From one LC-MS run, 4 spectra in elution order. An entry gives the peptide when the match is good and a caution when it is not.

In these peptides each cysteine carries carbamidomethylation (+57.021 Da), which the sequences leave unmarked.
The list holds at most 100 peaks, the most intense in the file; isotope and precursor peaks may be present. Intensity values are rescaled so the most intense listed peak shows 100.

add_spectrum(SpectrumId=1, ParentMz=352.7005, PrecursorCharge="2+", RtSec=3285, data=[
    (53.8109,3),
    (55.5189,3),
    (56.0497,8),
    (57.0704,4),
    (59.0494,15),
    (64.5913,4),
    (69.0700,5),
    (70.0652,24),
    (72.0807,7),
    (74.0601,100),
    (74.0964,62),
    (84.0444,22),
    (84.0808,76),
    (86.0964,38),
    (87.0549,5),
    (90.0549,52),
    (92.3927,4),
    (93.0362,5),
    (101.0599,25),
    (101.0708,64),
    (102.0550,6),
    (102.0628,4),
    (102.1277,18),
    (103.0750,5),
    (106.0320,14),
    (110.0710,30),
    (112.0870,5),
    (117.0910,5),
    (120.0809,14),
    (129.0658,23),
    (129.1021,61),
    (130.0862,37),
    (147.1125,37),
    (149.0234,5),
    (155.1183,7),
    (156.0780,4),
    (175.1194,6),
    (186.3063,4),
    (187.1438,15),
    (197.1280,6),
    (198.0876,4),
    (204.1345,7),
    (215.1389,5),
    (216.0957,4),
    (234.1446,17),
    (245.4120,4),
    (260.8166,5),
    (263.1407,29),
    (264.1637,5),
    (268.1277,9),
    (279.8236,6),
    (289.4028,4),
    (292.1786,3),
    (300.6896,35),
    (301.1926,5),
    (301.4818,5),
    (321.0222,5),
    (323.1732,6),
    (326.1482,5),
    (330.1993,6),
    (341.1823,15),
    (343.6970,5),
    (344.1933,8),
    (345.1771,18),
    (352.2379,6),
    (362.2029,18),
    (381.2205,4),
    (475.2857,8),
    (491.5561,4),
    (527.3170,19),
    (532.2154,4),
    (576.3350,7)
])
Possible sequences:
#1 GATIQSK | probable, 85%
Modifications: none
Precursor error: -0.0 ppm
Observed mass: 703.386 Da
Assignments: immonium T (74.0601); immonium Q-NH3 (84.0444); immonium K-NH3 (84.0808); immonium L/I (86.0964); a2 (101.0708); b2 (129.0658); y1-H2O (129.1021); y1-NH3 (130.0862); y1 (147.1125); y2 (234.1446); parent-H2O++ (343.6970); y3-H2O (344.1933); y3-NH3 (345.1771); y3 (362.2029); y4 (475.2857); y5 (576.3350)

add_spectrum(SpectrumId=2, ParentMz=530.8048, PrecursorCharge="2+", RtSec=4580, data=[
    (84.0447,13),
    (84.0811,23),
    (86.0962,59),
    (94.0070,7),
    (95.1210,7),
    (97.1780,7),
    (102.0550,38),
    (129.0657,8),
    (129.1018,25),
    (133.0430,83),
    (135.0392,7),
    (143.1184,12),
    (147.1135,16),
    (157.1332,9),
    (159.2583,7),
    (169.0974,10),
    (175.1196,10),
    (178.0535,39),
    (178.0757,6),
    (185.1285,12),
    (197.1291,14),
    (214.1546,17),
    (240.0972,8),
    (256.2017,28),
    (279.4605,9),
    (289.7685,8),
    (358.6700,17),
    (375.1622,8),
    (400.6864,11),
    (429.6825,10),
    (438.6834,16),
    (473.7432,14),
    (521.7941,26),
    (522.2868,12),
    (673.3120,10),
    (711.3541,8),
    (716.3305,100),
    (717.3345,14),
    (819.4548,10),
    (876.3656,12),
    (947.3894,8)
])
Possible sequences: unassigned
Observed mass: 1059.595 Da

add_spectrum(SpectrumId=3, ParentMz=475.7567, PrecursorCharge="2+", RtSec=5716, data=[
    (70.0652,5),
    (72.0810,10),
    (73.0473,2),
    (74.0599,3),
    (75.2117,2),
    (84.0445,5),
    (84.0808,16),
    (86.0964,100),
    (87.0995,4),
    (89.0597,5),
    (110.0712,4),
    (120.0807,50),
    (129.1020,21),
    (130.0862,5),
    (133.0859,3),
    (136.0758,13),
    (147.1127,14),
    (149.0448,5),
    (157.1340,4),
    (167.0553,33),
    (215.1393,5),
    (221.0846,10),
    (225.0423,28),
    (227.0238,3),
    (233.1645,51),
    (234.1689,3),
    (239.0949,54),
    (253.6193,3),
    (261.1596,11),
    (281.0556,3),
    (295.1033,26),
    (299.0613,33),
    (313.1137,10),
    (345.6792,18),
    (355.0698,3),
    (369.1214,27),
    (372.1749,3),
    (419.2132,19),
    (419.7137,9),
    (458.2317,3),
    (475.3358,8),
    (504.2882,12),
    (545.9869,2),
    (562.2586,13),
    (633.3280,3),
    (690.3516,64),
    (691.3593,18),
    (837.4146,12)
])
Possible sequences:
#1 LFGENSRK | probable, 85%
Modifications: none
Precursor error: +0.8 ppm
Observed mass: 949.499 Da
Assignments: immonium E-H2O (84.0445); immonium K-NH3 (84.0808); immonium L/I (86.0964); immonium L/I 13C (87.0995); immonium F (120.0807); y1-H2O (129.1020); y1-NH3 (130.0862); y1 (147.1127); a2 (233.1645); a2 13C (234.1689); b2 (261.1596); y6++ (345.6792); y7++ (419.2132); y7++ 13C (419.7137); y4 (504.2882); y5 (633.3280); y6 (690.3516); y6 13C (691.3593); y7 (837.4146)

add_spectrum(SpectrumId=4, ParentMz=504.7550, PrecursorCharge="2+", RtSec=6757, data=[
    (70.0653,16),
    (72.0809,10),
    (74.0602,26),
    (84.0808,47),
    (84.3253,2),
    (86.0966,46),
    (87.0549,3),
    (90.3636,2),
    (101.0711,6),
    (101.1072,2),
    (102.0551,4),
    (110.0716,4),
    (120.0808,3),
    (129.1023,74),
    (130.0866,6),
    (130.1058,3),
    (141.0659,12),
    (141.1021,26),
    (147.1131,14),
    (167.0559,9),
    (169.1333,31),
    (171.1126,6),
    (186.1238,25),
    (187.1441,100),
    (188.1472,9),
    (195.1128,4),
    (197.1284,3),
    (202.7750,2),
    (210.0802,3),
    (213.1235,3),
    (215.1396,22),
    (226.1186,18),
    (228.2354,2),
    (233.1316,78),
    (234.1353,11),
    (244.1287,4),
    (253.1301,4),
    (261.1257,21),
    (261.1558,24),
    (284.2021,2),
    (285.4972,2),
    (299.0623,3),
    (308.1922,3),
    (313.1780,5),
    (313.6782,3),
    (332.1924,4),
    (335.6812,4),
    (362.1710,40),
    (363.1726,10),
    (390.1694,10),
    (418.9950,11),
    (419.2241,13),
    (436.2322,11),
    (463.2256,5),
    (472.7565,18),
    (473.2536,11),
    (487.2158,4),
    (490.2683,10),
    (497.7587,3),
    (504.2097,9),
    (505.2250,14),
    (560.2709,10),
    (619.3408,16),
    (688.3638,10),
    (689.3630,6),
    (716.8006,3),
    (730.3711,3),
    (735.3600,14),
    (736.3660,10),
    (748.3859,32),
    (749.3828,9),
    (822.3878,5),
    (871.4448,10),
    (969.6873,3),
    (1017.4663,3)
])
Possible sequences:
#1 M(ox)IESLSANK | probable, 95%
Modifications: oxidation on M1
Precursor error: -0.3 ppm
Protein match: Outer membrane protein assembly factor BamA (bamA, O25369)
Protein positions: 236-244
Observed mass: 1007.495 Da
Assignments: immonium K-NH3 (84.0808); immonium L/I (86.0966); immonium N (87.0549); immonium K (101.1072); immonium E (102.0551); y1-H2O (129.1023); y1-NH3 (130.0866); y1-H2O 13C (130.1058); y1 (147.1131); b2-CH4SO (197.1284); a2 (233.1316); a2 13C (234.1353); y2-NH3 (244.1287); b2 (261.1257); y2 (261.1558); y3 (332.1924); a3 (362.1710); a3 13C (363.1726); b3 (390.1694); y4 (419.2241); parent-CH4SO++ (472.7565); parent-CH4SO++ 13C (473.2536); y6 (619.3408); y7-H2O (730.3711); y7 (748.3859); y7 13C (749.3828)

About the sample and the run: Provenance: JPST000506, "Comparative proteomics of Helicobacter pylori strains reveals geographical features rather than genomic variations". Sample conditions: organism: Helicobacter pylori. Enzyme used for proteolysis: trypsin.